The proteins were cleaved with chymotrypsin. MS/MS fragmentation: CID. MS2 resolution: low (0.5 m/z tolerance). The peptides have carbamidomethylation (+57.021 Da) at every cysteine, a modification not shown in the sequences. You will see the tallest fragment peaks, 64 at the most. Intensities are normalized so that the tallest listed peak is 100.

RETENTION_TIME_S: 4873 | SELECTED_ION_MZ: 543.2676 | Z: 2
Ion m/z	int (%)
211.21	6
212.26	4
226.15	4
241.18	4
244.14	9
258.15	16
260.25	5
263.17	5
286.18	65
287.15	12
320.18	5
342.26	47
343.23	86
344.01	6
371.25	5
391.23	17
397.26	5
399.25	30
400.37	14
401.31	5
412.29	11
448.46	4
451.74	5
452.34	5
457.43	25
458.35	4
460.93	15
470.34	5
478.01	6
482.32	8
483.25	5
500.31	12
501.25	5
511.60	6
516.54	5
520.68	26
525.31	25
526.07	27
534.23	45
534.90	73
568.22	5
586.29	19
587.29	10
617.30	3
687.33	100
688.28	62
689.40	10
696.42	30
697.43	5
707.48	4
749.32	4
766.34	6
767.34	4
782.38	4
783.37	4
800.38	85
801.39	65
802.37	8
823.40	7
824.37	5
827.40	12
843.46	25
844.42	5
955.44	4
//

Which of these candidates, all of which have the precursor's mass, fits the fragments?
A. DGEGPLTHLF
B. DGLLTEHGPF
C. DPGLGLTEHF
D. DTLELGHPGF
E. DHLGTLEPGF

The answer is B, DGLLTEHGPF. The number of matched b and y ions is 2 for A, 15 for B, 2 for C, 4 for D and 3 for E.

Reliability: near certain
Interpreted peaks:
258.15 → a3+
263.17 → y2+
286.18 → b3+
320.18 → y3+
371.25 → a4+
399.25 → b4+
412.29 → b8++
457.43 → y8++ or y4+
460.93 → b9++
482.32 → b5-H2O+
500.31 → b5+
501.25 → b5+ 13C
534.23 → precursor-H2O++
568.22 → y5-H2O+
586.29 → y5+
687.33 → y6+
766.34 → b7+
767.34 → b7+ 13C
782.38 → y7-H2O+
800.38 → y7+
823.40 → b8+